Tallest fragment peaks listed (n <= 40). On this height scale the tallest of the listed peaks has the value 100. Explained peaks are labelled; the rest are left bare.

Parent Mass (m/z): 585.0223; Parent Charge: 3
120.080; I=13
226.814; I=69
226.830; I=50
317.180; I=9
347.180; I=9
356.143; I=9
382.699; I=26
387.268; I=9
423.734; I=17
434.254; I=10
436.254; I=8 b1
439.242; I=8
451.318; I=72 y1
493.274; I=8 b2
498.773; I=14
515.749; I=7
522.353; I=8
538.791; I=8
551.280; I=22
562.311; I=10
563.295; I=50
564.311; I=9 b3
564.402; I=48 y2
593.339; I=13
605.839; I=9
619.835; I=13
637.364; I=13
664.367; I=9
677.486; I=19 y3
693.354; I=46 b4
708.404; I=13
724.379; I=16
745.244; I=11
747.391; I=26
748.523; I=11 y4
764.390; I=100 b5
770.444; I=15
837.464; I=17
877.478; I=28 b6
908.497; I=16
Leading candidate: (+304.21)-MGAEAIQALLK(+304.21) 99%
Mods: a TMTpro tag on the N-terminus and a TMTpro tag on K11; Share of listed intensity explained: 40%; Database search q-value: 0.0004; Measured neutral mass: 1752.045 Da

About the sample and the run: The digesting enzyme was trypsin. Source instrument: Orbitrap Fusion Lumos.